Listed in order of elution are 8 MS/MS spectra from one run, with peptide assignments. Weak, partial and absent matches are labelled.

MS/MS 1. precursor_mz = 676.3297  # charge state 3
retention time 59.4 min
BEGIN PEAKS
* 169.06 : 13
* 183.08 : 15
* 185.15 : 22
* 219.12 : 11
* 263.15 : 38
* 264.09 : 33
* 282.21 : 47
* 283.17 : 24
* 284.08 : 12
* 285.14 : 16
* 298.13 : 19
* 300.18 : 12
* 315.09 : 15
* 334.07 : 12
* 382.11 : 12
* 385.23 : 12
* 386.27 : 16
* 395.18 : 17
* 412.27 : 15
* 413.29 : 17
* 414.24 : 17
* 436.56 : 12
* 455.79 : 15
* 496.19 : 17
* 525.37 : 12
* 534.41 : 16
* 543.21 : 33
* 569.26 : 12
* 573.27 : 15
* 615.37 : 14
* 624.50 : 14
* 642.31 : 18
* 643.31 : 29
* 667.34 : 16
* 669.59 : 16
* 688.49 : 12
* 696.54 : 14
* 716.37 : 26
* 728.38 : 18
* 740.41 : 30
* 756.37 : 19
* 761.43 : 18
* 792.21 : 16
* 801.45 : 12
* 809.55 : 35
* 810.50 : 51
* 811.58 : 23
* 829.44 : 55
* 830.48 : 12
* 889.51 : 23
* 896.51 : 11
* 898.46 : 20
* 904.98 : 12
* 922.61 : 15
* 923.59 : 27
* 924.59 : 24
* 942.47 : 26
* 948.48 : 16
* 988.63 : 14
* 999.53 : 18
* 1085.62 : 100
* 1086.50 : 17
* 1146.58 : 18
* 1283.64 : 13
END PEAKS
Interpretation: MSDLTPVHFTPLDSSVDR[+10.0083] [0.99]
Modifications: a heavy SILAC label on R18 | From protein: Nitric oxide synthase-interacting protein (NOSIP, Q9Y314) | Position in protein: 194-211 | Neutral mass: 2025.967 Da
Assigned peaks: y(1)+ (185.15); b(2)+ (219.12); y(2)-H2O+ (282.21); y(2)+ (300.18); b(3)+ (334.07); y(3)-NH3+ (382.11); y(5)+ (573.27); y(11)++ (642.31); y(6)+ (688.49); y(13)++ (740.41); y(7)+ (801.45); y(8)+ (898.46); y(16)++ (904.98); y(17)++ (948.48); y(9)+ (999.53); y(10)+ (1146.58); y(11)+ (1283.64)

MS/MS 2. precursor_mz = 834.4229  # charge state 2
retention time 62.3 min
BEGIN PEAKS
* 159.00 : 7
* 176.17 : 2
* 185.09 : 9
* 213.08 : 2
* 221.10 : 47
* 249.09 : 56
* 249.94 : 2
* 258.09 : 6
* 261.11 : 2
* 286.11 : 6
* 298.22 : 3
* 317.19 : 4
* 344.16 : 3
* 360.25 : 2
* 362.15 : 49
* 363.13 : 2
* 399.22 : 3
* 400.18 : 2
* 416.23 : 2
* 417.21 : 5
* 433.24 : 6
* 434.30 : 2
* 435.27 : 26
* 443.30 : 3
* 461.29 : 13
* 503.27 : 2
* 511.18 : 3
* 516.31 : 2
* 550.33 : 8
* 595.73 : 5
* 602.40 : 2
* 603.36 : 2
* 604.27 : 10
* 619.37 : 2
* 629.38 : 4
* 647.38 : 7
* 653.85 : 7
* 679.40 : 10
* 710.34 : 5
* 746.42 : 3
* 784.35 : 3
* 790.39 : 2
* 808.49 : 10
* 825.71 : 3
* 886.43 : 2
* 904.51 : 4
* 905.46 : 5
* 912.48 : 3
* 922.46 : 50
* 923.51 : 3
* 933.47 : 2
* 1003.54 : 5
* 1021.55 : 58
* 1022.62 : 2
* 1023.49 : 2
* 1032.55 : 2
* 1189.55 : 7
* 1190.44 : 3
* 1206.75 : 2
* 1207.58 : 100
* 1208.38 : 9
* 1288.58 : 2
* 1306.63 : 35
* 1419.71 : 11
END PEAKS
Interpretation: TFLVWVNEEDHLR[+10.0083] [0.99]
Modifications: a heavy SILAC label on R13 | From protein: Creatine kinase B-type (CKB, P12277) | Position in protein: 224-236 | Neutral mass: 1666.831 Da
Assigned peaks: imm(W) (159.00); y(1)+ (185.09); a(2)+ (221.10); b(2)+ (249.09); y(2)+ (298.22); b(3)-H2O+ (344.16); b(3)+ (362.15); b(3)+ isotope (363.13); y(3)-H2O+ (417.21); a(4)+ (433.24); y(3)+ (435.27); b(4)-H2O+ (443.30); b(4)+ (461.29); y(8)++ (511.18); y(4)+ (550.33); y(9)++ (604.27); a(5)+ (619.37); b(5)-H2O+ (629.38); b(5)+ (647.38); y(10)++ (653.85); y(5)+ (679.40); y(11)++ (710.34); b(6)+ (746.42); y(6)-H2O+ (790.39); y(6)+ (808.49); y(7)-H2O+ (904.51); y(7)-NH3+ (905.46); y(7)+ (922.46); y(7)+ isotope (923.51); y(8)-H2O+ (1003.54); y(8)+ (1021.55); y(8)+ isotope (1022.62); y(9)-H2O+ (1189.55); y(9)-H2O+ isotope (1190.44); y(9)+ (1207.58); y(10)-H2O+ (1288.58); y(10)+ (1306.63); y(11)+ (1419.71)

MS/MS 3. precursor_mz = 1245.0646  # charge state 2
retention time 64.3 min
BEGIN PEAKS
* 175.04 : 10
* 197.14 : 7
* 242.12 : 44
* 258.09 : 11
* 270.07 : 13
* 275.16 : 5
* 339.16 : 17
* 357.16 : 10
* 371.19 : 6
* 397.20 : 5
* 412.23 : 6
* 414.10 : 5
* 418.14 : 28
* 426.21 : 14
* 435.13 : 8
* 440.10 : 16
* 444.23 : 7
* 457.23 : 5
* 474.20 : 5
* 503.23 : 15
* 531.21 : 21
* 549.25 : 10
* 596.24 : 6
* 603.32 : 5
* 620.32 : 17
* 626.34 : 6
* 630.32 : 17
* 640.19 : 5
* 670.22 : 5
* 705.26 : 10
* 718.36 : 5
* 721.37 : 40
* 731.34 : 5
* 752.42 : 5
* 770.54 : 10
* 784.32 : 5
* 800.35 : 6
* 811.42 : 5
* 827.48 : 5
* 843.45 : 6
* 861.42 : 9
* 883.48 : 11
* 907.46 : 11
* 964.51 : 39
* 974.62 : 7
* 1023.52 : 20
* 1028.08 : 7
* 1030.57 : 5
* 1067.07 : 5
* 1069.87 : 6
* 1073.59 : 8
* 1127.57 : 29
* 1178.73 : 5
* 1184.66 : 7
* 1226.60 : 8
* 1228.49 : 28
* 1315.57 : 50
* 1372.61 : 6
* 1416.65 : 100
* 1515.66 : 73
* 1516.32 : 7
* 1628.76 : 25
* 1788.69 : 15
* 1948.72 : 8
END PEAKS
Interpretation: [+57.0215]-LVSSPC[+57.0215]C[+57.0215]IVTSTYGWTANMER [0.60]; alternatively something unlisted [0.40]
Neutral mass: 2488.115 Da
Assigned peaks: y(1)+ (175.04); a(2)+ (242.12); b(2)+ (270.07); b(3)-H2O+ (339.16); b(3)+ (357.16); y(3)-NH3+ (418.14); b(4)-H2O+ (426.21); y(3)+ (435.13); b(4)+ (444.23); y(4)-H2O+ (531.21); y(4)+ (549.25); y(5)-NH3+ (603.32); y(5)+ (620.32); y(6)+ (721.37); b(7)-H2O+ (843.45); b(7)+ (861.42); y(7)+ (907.46); y(8)+ (964.51); b(8)+ (974.62); y(17)++ (1023.52); y(18)++ (1067.07); b(9)+ (1073.59); y(9)+ (1127.57); y(10)+ (1228.49); y(11)+ (1315.57); y(12)+ (1416.65); y(13)+ (1515.66); y(14)+ (1628.76); y(15)+ (1788.69); y(16)+ (1948.72)

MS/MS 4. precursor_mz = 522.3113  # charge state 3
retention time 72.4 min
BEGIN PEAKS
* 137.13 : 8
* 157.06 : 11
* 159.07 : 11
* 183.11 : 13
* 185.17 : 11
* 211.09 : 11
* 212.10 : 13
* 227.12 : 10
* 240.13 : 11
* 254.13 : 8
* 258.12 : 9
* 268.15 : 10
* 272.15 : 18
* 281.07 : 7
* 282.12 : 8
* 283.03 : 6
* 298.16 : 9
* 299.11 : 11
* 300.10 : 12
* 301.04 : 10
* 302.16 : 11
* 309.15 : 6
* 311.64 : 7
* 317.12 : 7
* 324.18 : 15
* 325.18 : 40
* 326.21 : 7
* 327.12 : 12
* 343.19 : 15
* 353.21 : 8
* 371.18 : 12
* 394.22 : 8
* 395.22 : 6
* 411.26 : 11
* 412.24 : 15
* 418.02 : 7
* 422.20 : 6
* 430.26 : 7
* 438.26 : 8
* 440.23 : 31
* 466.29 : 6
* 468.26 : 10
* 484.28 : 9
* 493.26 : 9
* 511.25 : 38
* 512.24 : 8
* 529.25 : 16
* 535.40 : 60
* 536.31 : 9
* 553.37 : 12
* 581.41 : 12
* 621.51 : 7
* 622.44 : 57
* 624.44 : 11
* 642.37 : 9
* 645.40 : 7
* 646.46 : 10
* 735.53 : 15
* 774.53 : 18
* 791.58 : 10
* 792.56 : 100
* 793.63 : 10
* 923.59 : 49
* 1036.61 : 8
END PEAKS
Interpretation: SALASVIMGLSPILGK[+8.0142] [0.99]
Modifications: a heavy SILAC label on K16 | From protein: Serine/threonine-protein phosphatase 2A 65 kDa regulatory subunit A alpha isoform (PPP2R1A, P30153) | Position in protein: 343-358 | Neutral mass: 1563.912 Da
Assigned peaks: y(1)-H2O+ (137.13); b(2)+ (159.07); y(2)+ (212.10); b(3)-H2O+ (254.13); b(3)+ (272.15); y(6)++ (311.64); y(3)+ (325.18); b(4)+ (343.19); b(5)-H2O+ (412.24); b(5)+ (430.26); y(4)+ (438.26); b(6)-H2O+ (511.25); b(6)-H2O+ isotope (512.24); b(6)+ (529.25); y(5)+ (535.40); y(5)+ isotope (536.31); y(6)+ (622.44); b(7)-H2O+ (624.44); b(7)+ (642.37); y(7)+ (735.53); y(8)-H2O+ (774.53); y(8)+ (792.56); y(8)+ isotope (793.63); y(9)+ (923.59); y(10)+ (1036.61)

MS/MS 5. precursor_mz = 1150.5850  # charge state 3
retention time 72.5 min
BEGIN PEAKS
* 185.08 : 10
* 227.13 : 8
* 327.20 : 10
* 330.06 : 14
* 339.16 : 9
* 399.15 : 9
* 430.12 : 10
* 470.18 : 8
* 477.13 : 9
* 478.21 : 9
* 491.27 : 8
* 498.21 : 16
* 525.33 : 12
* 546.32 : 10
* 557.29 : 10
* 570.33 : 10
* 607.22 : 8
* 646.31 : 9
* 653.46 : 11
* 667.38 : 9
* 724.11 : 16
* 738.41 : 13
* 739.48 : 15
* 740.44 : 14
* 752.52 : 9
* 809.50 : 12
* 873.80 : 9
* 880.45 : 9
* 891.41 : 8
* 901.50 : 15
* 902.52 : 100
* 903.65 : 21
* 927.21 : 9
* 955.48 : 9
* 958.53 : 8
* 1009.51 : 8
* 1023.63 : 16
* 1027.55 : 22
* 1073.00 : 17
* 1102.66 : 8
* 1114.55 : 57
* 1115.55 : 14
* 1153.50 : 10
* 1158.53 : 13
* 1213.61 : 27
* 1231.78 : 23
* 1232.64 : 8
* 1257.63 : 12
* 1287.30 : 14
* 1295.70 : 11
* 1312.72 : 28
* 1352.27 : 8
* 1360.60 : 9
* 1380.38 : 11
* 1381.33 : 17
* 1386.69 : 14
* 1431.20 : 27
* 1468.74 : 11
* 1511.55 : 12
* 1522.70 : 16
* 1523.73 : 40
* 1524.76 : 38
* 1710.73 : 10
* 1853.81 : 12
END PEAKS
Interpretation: ALQDPNVAAFMVEPIQGEAGVVVPDPGYLMGVR[+10.0083] [0.99]
Modifications: a heavy SILAC label on R33 | From protein: Ornithine aminotransferase, mitochondrial (OAT, P04181) | Position in protein: 218-250 | Neutral mass: 3448.733 Da
Assigned peaks: y(1)+ or b(2)+ (185.08); b(5)+ (525.33); b(7)+ (738.41); b(8)+ (809.50); b(9)+ (880.45); b(17)++ (891.41); y(8)+ (902.52); y(8)+ isotope (903.65); b(10)-H2O+ (1009.51); y(20)-H2O++ (1023.63); b(10)+ (1027.55); y(10)+ (1114.55); y(10)+ isotope (1115.55); b(11)+ (1158.53); y(11)+ (1213.61); b(12)+ (1257.63); y(12)-NH3+ (1295.70); y(12)+ (1312.72); b(13)+ (1386.69); y(14)+ (1468.74)

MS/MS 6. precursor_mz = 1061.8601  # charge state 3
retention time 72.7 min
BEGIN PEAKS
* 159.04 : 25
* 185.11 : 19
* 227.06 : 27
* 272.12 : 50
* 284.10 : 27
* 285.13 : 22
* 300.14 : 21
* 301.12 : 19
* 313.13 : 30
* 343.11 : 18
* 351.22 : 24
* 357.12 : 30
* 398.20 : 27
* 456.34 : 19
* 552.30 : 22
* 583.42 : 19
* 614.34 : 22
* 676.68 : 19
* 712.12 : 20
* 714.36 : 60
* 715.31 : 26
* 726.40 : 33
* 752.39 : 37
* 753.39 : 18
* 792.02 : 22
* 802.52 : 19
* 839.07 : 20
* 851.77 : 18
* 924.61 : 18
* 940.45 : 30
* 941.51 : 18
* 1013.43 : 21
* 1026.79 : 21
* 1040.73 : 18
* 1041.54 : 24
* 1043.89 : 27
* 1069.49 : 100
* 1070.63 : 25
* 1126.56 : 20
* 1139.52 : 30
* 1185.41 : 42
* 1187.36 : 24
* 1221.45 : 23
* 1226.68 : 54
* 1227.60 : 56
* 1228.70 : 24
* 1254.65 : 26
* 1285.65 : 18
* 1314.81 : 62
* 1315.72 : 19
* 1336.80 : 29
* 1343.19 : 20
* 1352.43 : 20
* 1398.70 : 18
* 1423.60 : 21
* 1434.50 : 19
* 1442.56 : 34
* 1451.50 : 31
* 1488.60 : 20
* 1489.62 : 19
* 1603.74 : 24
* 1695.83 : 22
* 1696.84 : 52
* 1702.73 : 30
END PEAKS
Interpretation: no peptide assigned
Neutral mass: 3182.558 Da

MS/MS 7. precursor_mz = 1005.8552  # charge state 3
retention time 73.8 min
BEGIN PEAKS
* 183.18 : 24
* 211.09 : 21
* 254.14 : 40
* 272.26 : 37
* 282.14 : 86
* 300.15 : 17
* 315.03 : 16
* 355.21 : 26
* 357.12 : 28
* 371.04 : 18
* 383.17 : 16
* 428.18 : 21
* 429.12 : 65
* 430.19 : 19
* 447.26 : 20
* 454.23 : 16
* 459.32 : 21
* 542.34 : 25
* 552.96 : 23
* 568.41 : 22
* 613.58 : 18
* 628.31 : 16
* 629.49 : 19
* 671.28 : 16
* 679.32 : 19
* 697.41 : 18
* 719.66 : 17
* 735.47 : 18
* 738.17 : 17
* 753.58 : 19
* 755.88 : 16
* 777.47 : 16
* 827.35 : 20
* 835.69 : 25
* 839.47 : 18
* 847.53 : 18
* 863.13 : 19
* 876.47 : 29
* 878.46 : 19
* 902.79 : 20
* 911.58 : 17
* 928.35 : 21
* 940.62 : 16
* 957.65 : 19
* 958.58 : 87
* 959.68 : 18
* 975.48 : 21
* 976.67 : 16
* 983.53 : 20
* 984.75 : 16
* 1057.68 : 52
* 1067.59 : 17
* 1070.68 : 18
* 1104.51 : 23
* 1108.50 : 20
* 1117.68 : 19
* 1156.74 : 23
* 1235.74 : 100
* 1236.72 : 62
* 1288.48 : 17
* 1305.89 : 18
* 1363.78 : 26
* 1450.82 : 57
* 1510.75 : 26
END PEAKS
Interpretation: LM[+15.9949]EPIYLVEIQC[+57.0215]PEQVVGGIYGVLNR[+10.0083] [0.85]; alternatively something unlisted [0.15]
Modifications: oxidation on M2, carbamidomethylation on C12 and a heavy SILAC label on R26 | From protein: Elongation factor 2 (EEF2, P13639) | Position in protein: 740-765 | Neutral mass: 3014.544 Da
Assigned peaks: y(2)-NH3+ (282.14); b(9)++ (552.96); y(5)+ (568.41); b(12)++ (753.58); y(14)++ (755.88); b(7)+ (876.47); y(9)-H2O+ (940.62); y(9)+ (958.58); y(9)+ isotope (959.68); b(8)+ (975.48); b(8)+ isotope (976.67); y(10)+ (1057.68); y(19)++ (1070.68); b(9)+ (1104.51); y(11)+ (1156.74); y(14)+ (1510.75)

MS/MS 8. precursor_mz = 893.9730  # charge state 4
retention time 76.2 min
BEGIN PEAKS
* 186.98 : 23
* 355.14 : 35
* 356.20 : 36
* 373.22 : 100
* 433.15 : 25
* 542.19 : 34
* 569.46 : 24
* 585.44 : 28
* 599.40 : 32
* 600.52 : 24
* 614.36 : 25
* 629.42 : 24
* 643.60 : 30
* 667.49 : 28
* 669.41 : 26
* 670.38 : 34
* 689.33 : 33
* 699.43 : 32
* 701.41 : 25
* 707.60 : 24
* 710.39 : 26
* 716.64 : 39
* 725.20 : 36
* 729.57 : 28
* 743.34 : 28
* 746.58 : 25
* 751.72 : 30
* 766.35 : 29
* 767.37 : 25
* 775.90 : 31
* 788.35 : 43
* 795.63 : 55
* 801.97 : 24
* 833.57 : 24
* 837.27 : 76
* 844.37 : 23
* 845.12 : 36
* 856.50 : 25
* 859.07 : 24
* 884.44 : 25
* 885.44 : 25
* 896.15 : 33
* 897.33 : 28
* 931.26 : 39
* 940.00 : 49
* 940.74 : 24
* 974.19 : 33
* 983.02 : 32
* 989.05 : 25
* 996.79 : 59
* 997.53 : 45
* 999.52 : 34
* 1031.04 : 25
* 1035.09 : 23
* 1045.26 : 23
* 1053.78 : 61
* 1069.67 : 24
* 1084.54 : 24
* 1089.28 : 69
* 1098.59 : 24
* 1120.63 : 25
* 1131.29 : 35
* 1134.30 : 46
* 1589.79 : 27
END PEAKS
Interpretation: LTPFIIQENLNLALNSASAIGC[+57.0215]HVVNIGAEDLR[+10.0083] [0.90]
Modifications: carbamidomethylation on C22 and a heavy SILAC label on R33 | From protein: Plastin-3 (PLS3, P13797) | Position in protein: 188-220 | Neutral mass: 3571.863 Da
Assigned peaks: y(4)+ (542.19); b(10)++ (585.44); b(6)-H2O+ (667.49); y(6)+ (670.38); y(7)-NH3+ (766.35); y(18)++ (940.00); y(9)+ or y(19)++ (996.79); y(20)++ (1053.78); y(21)++ (1089.28); y(31)+++ (1120.63)

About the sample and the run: The specimen is from Homo sapiens. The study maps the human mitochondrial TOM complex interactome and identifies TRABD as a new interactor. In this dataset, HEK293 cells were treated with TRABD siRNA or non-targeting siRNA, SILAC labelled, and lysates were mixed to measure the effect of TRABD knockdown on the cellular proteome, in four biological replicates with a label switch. Conditions of this sample: strain: HEK293 Flp-In T-REx; material: whole cell lysate; medium: SILAC DMEM high glucose with 10% dialyzed FBS; time: 72 h after siRNA transfection; silac mix: TRABD siRNA versus non-targeting siRNA. Proteins were cut into peptides with trypsin. Spectra were acquired by HCD fragmentation; the instrument was Orbitrap Ascend. MS2 resolution: low (0.5 m/z tolerance).